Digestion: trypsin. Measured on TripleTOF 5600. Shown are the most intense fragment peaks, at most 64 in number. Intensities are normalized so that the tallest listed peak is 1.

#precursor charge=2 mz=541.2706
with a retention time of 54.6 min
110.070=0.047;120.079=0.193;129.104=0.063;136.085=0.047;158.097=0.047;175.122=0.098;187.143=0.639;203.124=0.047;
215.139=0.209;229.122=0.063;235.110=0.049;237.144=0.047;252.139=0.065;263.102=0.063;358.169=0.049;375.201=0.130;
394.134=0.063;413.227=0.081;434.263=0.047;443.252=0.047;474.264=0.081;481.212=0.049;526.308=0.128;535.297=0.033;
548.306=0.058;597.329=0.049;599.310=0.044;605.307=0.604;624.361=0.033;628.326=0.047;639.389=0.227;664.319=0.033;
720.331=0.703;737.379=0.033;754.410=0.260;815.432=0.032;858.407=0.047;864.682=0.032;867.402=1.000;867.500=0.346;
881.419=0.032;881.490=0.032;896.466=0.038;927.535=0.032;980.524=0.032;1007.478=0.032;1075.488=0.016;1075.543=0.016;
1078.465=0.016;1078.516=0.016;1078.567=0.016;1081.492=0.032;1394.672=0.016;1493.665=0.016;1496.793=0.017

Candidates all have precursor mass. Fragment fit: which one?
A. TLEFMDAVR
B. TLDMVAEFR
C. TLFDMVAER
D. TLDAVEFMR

Best fit: C
For the b and y ions, the match counts are 3 for A, 3 for B, 7 for C and 3 for D.

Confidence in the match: 0.99
Explained peaks:
m/z 867.402: y7
m/z 720.331: y6
m/z 187.143: a2
m/z 605.307: y5
m/z 215.139: b2
m/z 120.079: F immonium
m/z 375.201: y3
m/z 175.122: y1
m/z 474.264: y4
m/z 229.122: y4-NH3++
m/z 263.102: internal FD
m/z 358.169: y3-NH3